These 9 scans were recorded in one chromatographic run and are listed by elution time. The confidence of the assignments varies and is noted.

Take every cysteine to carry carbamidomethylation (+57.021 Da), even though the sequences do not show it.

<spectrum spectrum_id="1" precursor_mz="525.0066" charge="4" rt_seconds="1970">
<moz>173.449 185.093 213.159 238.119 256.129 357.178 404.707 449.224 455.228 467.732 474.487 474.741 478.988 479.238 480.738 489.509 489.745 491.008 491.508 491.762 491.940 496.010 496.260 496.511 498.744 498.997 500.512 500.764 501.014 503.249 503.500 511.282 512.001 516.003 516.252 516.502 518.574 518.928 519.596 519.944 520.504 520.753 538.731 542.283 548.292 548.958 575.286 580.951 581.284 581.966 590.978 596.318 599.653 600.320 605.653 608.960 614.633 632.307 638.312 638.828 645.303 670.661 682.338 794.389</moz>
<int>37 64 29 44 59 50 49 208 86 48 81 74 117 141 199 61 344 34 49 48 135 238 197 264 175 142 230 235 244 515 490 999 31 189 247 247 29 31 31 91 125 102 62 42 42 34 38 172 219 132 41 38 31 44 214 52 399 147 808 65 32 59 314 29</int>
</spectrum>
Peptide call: SPATGRTHTS[Phospho]PPRAPSSPGR
Probability: 0.80
Could also be: SPATGRTHT[Phospho]SPPRAPSSPGR (prob. 0.10)
Ions assigned (best match): y_6 600.320 | y_10 2+ 511.282 | y_12 2+ 645.303 | y_16 3+ 580.951 | y_17 3+ 614.633 | y_18 3+ 638.312 | y_18 4+ 478.988 | y_19 3+ 670.661 | y_19 4+ 503.249 | b_2 185.093 | b_3 256.129 | b_4 357.178 | b_8 2+ 404.707 | b_9 2+ 455.228 | b_10 2+ 538.731 | y_12-H3PO4 2+ 596.318 | b_3-H2O 238.119 | b_10-H3PO4 2+ 489.745 | prec-H3PO4 4+ 500.512 | prec-H2O 4+ 520.504 | prec-NH3 4+ 520.753 | internal-RTHT 496.260 | y_18 4+ M+1 479.238 | prec-H3PO4 4+ M+1 500.764 | prec-H3PO4 4+ M+2 501.014 | y_19 4+ M+1 503.500 | y_16 3+ M+1 581.284

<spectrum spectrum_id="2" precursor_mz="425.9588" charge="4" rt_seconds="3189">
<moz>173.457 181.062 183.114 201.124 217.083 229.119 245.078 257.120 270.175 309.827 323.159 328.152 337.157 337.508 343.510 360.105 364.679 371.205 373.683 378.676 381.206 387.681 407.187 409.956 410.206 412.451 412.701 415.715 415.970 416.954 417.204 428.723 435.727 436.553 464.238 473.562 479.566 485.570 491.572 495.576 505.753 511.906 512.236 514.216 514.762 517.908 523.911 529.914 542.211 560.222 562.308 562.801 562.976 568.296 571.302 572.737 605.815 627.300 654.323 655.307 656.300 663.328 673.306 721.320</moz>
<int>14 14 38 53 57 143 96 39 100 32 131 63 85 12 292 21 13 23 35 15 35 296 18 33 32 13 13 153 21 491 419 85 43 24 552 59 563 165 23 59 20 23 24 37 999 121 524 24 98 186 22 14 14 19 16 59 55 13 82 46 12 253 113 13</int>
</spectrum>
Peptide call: IDES[Formyl]SLTGESDHVRK
Probability: 0.45
Could also be: IDESS[Formyl]LTGESDHVRK (prob. 0.45)
Ions assigned (best match): y_4 2+ 270.175 | y_6 2+ 371.205 | y_7 2+ 435.727 | y_8 2+ 464.238 | y_8 3+ 309.827 | y_9 2+ 514.762 | y_9 3+ 343.510 | y_10 2+ 571.302 | y_10 3+ 381.206 | y_13 3+ 491.572 | y_14 3+ 529.914 | b_2 229.119 | b_5 560.222 | b_6 673.306 | y_9-H2O 2+ 505.753 | y_11-H2O 2+ 605.815 | y_12-H2O 2+ 663.328 | b_5-H2O 542.211 | a_2 201.124 | internal-ES 217.083 | internal-DE 245.078 | internal-DES[Formyl] 360.105

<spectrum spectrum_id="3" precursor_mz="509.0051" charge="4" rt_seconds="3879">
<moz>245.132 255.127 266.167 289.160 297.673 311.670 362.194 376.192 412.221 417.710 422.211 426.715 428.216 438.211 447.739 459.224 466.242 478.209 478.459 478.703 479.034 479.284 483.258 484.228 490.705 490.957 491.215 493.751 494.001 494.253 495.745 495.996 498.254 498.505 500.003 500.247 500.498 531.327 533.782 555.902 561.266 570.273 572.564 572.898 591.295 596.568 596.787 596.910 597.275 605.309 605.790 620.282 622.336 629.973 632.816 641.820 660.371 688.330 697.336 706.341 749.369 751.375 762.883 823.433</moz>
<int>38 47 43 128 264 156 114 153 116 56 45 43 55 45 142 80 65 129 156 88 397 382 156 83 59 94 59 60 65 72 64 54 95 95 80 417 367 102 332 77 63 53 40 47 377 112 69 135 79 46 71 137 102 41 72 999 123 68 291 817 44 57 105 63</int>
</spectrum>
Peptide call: [Carbamyl]-KHEAIETDTAAYEERVK
Probability: 0.50
Could also be: K[Carbamyl]HEAIETDTAAYEERVK (prob. 0.15)
Ions assigned (best match): y_4 531.327 | y_4 2+ 266.167 | y_5 660.371 | y_6 823.433 | y_6 2+ 412.221 | y_7 2+ 447.739 | y_8 2+ 483.258 | y_9 2+ 533.782 | y_10 2+ 591.295 | y_11 2+ 641.820 | y_11 3+ 428.216 | y_12 2+ 706.341 | y_13 2+ 762.883 | b_3 438.211 | b_4 2+ 255.127 | b_5 622.336 | b_5 2+ 311.670 | b_6 751.375 | b_6 2+ 376.192 | b_7 2+ 426.715 | b_8 2+ 484.228 | b_10 2+ 570.273 | b_11 2+ 605.790 | y_11-H2O 2+ 632.816 | y_12-H2O 2+ 697.336 | b_5-NH3 605.309 | b_7-H2O 2+ 417.710 | b_10-H2O 2+ 561.266 | b_11-H2O 2+ 596.787 | b_11-NH3 2+ 597.275

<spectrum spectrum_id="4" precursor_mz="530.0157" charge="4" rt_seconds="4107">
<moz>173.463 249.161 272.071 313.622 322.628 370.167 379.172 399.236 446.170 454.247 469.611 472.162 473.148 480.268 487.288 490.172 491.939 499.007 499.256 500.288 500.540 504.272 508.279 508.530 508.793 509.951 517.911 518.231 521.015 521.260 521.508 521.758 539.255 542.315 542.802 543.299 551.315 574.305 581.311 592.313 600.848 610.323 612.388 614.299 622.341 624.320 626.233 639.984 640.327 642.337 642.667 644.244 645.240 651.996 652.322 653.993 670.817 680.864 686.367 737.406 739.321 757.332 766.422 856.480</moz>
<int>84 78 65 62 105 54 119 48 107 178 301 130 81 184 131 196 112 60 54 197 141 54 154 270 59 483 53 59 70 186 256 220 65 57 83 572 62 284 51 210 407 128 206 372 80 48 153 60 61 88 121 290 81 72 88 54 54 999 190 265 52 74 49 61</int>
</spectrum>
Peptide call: QCSNPGLCVQPHHIGVSVK
Probability: 0.90
Chemical formula: C89H145N29O27S2
Intensity explained: 42%
Bond coverage: 8 of 18
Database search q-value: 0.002
Ions assigned: y_9 2+ 487.288 | y_10 2+ 551.315 | y_11 2+ 600.848 | y_12 2+ 680.864 | y_12 3+ 454.247 | y_13 2+ 737.406 | y_13 3+ 491.939 | y_15 3+ 543.299 | y_16 3+ 581.311 | y_17 3+ 610.323 | b_4 490.172 | b_6 644.244 | b_7 757.332 | y_10-H2O 2+ 542.315 | y_10-NH3 2+ 542.802 | b_2-NH3 272.071 | b_4-H2O 472.162 | b_4-NH3 473.148 | b_6-H2O 626.233 | b_7-H2O 739.321

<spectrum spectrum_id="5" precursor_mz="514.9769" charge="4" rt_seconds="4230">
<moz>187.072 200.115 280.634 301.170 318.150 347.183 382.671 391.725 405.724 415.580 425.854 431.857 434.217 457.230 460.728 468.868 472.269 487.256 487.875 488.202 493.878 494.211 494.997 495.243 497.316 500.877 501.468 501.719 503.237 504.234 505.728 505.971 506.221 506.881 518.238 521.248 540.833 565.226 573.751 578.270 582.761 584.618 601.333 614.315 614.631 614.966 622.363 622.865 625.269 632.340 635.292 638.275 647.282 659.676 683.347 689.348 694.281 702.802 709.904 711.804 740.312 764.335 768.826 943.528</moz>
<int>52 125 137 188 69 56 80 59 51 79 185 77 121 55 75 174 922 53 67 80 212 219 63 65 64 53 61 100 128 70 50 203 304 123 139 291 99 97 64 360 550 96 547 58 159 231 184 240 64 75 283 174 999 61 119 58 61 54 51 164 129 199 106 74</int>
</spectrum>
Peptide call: [Carbamyl]-RFSSGGEEEDFDRSMHK
Probability: 0.85
Chemical formula: C84H125N27O32S
Intensity explained: 48%
Bond coverage: 10 of 16
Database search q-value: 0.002
Ions assigned: y_7 2+ 460.728 | y_8 2+ 518.238 | y_9 2+ 582.761 | y_10 2+ 647.282 | y_10 3+ 431.857 | y_11 2+ 711.804 | y_12 2+ 740.312 | y_12 3+ 493.878 | y_13 2+ 768.826 | b_1 200.115 | b_2 347.183 | b_3 434.217 | b_4 521.248 | b_5 578.270 | b_6 635.292 | b_6 2+ 318.150 | b_7 764.335 | b_7 2+ 382.671 | y_9-H2O 2+ 573.751 | y_10-H2O 2+ 638.275 | y_11-H2O 2+ 702.802 | b_4-H2O 503.237 | b_5-H2O 2+ 280.634 | internal-GE 187.072 | y_12 3+ M+1 494.211

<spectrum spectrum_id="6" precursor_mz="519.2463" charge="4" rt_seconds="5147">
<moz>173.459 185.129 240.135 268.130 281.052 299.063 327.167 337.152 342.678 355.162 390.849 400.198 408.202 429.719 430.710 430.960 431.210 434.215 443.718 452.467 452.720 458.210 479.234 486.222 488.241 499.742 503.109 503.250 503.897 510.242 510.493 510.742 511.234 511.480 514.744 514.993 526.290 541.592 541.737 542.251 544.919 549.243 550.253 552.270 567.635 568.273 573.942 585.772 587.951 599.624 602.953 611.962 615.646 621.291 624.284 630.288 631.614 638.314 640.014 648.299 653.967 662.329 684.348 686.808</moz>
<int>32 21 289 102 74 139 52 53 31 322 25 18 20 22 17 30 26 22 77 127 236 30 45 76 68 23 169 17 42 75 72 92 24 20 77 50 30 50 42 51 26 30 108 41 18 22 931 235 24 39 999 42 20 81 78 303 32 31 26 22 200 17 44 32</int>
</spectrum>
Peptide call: N[Ammonia-loss]GLSPIHMAAQGDHLDCVR
Probability: 0.70
Ions assigned: y_3 434.215 | y_4 549.243 | y_5 662.329 | y_6 2+ 400.198 | y_8 2+ 486.222 | y_9 2+ 550.253 | y_10 2+ 585.772 | y_10 3+ 390.849 | y_11 2+ 621.291 | y_12 2+ 686.808 | y_12 3+ 458.210 | y_13 3+ 503.897 | y_14 3+ 541.592 | y_15 3+ 573.942 | y_16 3+ 602.953 | y_16 4+ 452.467 | b_3 268.130 | b_4 355.162 | b_9 2+ 452.720 | b_10 2+ 488.241 | b_11 2+ 552.270 | y_9-NH3 2+ 541.737 | b_4-H2O 337.152 | b_7-H2O 684.348 | b_7-H2O 2+ 342.678 | b_8-H2O 2+ 408.202 | b_9-H2O 2+ 443.718 | b_10-H2O 2+ 479.234 | a_3 240.135 | a_4 327.167 | prec-H2O 4+ 514.744 | prec-NH3 4+ 514.993

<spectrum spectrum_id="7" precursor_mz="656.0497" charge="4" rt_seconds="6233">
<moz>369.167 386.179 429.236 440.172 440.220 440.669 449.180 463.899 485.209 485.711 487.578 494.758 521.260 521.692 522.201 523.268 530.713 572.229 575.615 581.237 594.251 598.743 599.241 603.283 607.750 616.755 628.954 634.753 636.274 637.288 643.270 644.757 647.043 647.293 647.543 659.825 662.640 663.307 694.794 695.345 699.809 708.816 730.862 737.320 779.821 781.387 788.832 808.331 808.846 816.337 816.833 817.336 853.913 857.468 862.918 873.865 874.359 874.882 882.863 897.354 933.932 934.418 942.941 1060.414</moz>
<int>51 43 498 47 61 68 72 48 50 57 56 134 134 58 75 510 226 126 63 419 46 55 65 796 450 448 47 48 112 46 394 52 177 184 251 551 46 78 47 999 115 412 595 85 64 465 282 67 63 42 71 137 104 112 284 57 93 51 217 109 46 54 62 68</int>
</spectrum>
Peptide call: RN[Deamidated]NSYTCYTAAICGMPVHTTFR
Probability: 0.50
Could also be: RNN[Deamidated]SYTCYTAAICGMPVHTTFR (prob. 0.50)
Ions assigned (best match): y_7 857.468 | y_7 2+ 429.236 | y_8 2+ 494.758 | y_9 2+ 523.268 | y_10 2+ 603.283 | y_11 2+ 659.825 | y_11 3+ 440.220 | y_12 2+ 695.345 | y_12 3+ 463.899 | y_13 2+ 730.862 | y_13 3+ 487.578 | y_14 2+ 781.387 | y_14 3+ 521.260 | y_15 2+ 862.918 | y_15 3+ 575.615 | y_16 2+ 942.941 | y_16 3+ 628.954 | y_17 3+ 662.640 | b_3 386.179 | b_5 636.274 | b_6 737.320 | b_6 2+ 369.167 | b_7 897.354 | b_7 2+ 449.180 | b_8 1060.414 | b_8 2+ 530.713 | b_9 2+ 581.237 | b_10 2+ 616.755 | b_12 2+ 708.816 | b_13 2+ 788.832 | b_14 2+ 817.336 | b_15 2+ 882.863 | y_15-H2O 2+ 853.913 | y_16-H2O 2+ 933.932 | y_16-NH3 2+ 934.418 | b_7-H2O 2+ 440.172 | b_7-NH3 2+ 440.669 | b_8-NH3 2+ 522.201 | b_9-H2O 2+ 572.229 | b_10-H2O 2+ 607.750 | b_11-H2O 2+ 643.270 | b_12-H2O 2+ 699.809 | b_13-H2O 2+ 779.821 | b_14-H2O 2+ 808.331 | b_15-H2O 2+ 873.865 | b_15-H2O 2+ M+1 874.359

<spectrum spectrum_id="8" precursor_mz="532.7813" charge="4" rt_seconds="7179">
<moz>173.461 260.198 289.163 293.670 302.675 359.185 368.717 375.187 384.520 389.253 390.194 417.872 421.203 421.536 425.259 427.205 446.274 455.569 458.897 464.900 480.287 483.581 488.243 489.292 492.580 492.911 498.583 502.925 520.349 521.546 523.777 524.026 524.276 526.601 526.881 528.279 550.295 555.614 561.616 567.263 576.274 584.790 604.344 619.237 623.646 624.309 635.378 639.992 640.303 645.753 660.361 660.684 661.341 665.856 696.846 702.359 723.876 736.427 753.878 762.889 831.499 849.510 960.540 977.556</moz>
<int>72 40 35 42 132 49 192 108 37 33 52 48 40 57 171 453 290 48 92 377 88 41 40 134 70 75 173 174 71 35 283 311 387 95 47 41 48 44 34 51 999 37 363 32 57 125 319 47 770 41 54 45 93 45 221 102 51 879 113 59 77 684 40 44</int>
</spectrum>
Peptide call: RQAMPFKCMQLTDFILK via the M+1 peak
Probability: 0.85
Chemical formula: C95H155N25O24S3
Intensity explained: 27%
Bond coverage: 6 of 16
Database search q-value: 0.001
Ions assigned: y_2 260.198 | y_4 520.349 | y_5 635.378 | y_6 736.427 | y_6 2+ 368.717 | y_7 849.510 | y_7 2+ 425.259 | y_8 2+ 489.292 | y_7-H2O 831.499 | y_8-NH3 960.540 | y_8-H2O 2+ 480.287

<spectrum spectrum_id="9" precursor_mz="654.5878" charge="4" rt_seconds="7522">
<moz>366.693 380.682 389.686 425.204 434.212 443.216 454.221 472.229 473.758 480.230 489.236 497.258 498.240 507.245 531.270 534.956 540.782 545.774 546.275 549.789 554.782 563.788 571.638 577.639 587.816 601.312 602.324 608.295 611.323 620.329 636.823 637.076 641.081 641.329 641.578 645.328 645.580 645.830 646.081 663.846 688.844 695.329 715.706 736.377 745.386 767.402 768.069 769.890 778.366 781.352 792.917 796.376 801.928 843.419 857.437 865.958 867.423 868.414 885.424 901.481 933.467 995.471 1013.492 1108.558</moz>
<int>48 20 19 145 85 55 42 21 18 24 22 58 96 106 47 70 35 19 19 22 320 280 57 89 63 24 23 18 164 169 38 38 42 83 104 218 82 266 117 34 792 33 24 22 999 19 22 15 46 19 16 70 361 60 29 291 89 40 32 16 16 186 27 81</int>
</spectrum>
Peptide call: EWRPGSTAQILSDLDLTSQREGR
Probability: 0.99
Chemical formula: C110H179N35O39
Intensity explained: 81%
Bond coverage: 12 of 22
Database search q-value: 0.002
Ions assigned: y_6 2+ 366.693 | y_8 2+ 473.758 | y_9 2+ 531.270 | y_10 2+ 587.816 | y_11 2+ 645.328 | y_12 2+ 688.844 | y_13 2+ 745.386 | y_13 3+ 497.258 | y_14 2+ 801.928 | y_14 3+ 534.956 | y_15 2+ 865.958 | y_15 3+ 577.639 | y_16 2+ 901.481 | y_21 3+ 767.402 | b_3 472.229 | b_8 885.424 | b_8 2+ 443.216 | b_9 1013.492 | b_9 2+ 507.245 | b_10 2+ 563.788 | b_11 2+ 620.329 | b_12 2+ 663.846 | y_13-H2O 2+ 736.377 | y_14-H2O 2+ 792.917 | y_15-NH3 2+ 857.437 | b_3-H2O 454.221 | b_5-H2O 608.295 | b_6-H2O 695.329 | b_7-H2O 796.376 | b_8-H2O 2+ 434.212 | b_9-H2O 995.471 | b_9-H2O 2+ 498.240 | b_10-H2O 1108.558 | b_10-H2O 2+ 554.782 | b_11-H2O 2+ 611.323 | b_17-H2O 2+ 933.467 | y_11 2+ M+1 645.830

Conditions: Sample from Mus musculus. Cross-linking mass spectrometry with the MS-cleavable cross-linker DSSO was used to map protein-protein interactions and complex architecture in synaptosome and microsome fractions from mouse hippocampus and cerebellum. Each preparation was fractionated by strong cation exchange and the later, higher-charged fractions were analysed by LC-MS. Recorded for this sample: run type: fraction series; strain: C57BL/6; material: cerebellum; extract: synaptosome fraction; treatment: DSSO cross-linking; fraction: SCX fraction 19. Proteins were proteolysed with trypsin. MS/MS on LTQ Orbitrap Elite, fragmentation by CID.